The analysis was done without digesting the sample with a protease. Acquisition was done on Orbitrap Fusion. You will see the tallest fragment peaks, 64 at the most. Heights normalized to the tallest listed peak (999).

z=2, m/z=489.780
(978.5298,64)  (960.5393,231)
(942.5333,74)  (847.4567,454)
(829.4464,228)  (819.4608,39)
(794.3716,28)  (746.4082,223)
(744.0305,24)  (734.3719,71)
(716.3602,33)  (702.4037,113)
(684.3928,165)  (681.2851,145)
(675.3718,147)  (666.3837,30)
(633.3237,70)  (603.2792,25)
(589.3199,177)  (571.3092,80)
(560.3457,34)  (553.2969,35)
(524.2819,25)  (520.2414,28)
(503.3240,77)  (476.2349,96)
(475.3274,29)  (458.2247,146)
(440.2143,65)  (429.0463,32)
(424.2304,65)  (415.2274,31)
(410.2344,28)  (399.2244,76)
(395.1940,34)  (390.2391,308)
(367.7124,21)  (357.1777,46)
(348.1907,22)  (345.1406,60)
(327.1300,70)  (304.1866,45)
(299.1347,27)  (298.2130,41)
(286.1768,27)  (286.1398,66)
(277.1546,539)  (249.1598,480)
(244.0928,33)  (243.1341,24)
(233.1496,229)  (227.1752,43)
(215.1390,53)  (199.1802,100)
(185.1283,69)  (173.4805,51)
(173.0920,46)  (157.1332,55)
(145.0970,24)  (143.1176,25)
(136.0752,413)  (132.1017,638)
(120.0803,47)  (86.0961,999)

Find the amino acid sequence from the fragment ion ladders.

A precursor at m/z 489.780 with charge 2+ means a neutral mass of 977.545 Da.

The y-ion series, read from the C-terminus, with a start of 19.018 (water plus a proton):
y1 132.1017: +113.0839 = L/I
y2 233.1496: +101.0479 = T
y3 304.1866: +71.0370 = A
y5 476.2349: +172.0483 = a gap that fits D + G (order open)
y6 589.3199: +113.0850 = L/I
y7 702.4037: +113.0838 = L/I
Beyond the last y ion, up to the whole peptide (MH+): 276.15 = a gap that fits L/I + Y (order open)

Reading from the N-terminal end, the b series starts at a proton (1.007):
b2 277.1546: +276.1473 = a gap that fits L/I + Y (order open)
b3 390.2391: +113.0845 = L/I
b4 503.3240: +113.0849 = L/I
b5 560.3457: +57.0217 = G
b6 675.3718: +115.0261 = D
b7 746.4082: +71.0364 = A
b8 847.4567: +101.0485 = T
MH+ - H2O - last b ion: 113.09 = L/I

The steps fix [276.1473 Da]LLGDATL, where a mass stands for residues that they leave open. Mass does not tell L from I, so L stands for either.

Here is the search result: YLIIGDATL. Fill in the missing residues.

276.1473: YL, 276.147 by calculation
Total: 977.543 Da calculated, 977.545 Da from the precursor.

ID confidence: confident
Peak assignments: imm(L/I) = 86.10, y1 = 132.10, imm(Y) = 136.08, int(AT-CO) = 145.10, int(AT) = 173.09, int(LI-CO) = 199.18, y2-H2O = 215.14, int(LI) = 227.18, y2 = 233.15, int(GDA) = 244.09, a2 = 249.16, b2 = 277.15, int(IGD) = 286.14, y3-H2O = 286.18, y3 = 304.19, int(GDAT) = 345.14, int(IGDA) = 357.18, b3 = 390.24, int(IIGD) = 399.22, y5-H2O = 458.22, a4 = 475.33, y5 = 476.23, b4 = 503.32, b5 = 560.35, y6-H2O = 571.31, y6 = 589.32, b6 = 675.37, y7-H2O = 684.39, y7 = 702.40, b7 = 746.41, a8 = 819.46, b8-H2O = 829.45, b8 = 847.46